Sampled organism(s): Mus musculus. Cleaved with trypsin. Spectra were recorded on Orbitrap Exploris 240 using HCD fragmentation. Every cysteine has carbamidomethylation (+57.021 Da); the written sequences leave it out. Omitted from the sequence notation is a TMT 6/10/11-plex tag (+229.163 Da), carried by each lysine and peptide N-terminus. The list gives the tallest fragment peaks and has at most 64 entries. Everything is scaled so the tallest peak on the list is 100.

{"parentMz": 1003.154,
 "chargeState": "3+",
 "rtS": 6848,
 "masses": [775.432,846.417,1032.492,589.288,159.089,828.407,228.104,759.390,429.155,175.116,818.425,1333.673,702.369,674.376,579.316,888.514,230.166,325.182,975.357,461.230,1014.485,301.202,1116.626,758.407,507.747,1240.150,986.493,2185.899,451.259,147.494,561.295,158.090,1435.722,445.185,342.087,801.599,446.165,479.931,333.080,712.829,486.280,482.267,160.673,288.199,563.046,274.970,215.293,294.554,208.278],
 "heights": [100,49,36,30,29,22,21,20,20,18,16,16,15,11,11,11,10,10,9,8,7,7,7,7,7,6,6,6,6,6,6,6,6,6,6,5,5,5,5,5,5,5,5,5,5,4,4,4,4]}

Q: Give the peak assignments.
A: y1 = 175.12, y2 = 288.20, y3 = 451.26, y4 = 579.32, y6 = 775.43, y7 = 888.51, y9 = 1116.63, y11 = 1333.67, b1 = 301.20, b2 = 461.23, b3 = 589.29, b4 = 702.37, b5 = 759.39, b6 = 846.42, b7 = 1032.49, y1-NH3 = 158.09, y6-NH3 = 758.41, b6-H2O = 828.41, b7-H2O = 1014.49, a3 = 561.30, a4 = 674.38, a6 = 818.43, internal PVQ = 325.18, internal GCD = 333.08, internal PTDD = 429.16, internal TDDL = 445.19, internal GCDL = 446.17, imm(W) = 159.09, tag ion = 230.17

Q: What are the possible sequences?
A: ACQLGSWPTDDLTGCDLIPVQYLR (0.99)

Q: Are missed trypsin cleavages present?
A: Zero missed sites.

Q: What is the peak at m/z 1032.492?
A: Peak at m/z 1032.492, assigned b7: the first 7 residues (ACQLGSW), charge 1+.

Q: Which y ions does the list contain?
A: y1, y2, y3, y4, y6, y7, y9 and y11.